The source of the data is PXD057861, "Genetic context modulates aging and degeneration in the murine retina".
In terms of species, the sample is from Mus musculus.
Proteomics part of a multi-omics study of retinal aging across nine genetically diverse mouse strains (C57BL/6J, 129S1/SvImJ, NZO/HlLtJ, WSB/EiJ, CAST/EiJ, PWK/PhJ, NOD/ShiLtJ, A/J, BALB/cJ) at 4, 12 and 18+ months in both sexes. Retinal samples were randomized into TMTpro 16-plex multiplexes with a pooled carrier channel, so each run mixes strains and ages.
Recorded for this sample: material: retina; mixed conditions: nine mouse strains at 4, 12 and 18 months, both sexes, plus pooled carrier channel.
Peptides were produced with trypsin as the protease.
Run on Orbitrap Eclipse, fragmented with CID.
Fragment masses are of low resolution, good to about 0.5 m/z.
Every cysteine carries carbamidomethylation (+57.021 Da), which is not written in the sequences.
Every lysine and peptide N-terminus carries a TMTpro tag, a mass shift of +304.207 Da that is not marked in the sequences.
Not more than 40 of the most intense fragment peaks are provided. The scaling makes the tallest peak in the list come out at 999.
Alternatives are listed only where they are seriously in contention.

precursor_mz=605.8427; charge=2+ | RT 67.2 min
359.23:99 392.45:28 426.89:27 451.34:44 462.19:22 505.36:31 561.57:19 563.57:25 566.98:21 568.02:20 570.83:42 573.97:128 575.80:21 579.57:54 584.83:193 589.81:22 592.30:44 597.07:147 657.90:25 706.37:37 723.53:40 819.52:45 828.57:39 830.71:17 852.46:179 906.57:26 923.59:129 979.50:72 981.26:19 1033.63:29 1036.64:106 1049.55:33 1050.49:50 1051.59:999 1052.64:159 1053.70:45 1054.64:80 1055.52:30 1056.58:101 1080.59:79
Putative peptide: SLSMEALR
Posterior probability: 0.99
Molecular formula: C45[13C]7H92N12[15N]2O16S
Matched intensity: 27%
Bonds covered: 7 of 7
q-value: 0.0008
Protein's organism: Mus musculus
Observed mass: 1209.671 Da
Cleavage: one end was not made by the enzyme
Order taken from the database: none
Annotated peaks:
y3	359.23
b1	392.45
b2	505.36
b3	592.30
parent-H2O^2	597.07
y6	706.37
b4	723.53
y7	819.52
b5	852.46
b6	923.59
b7	1036.64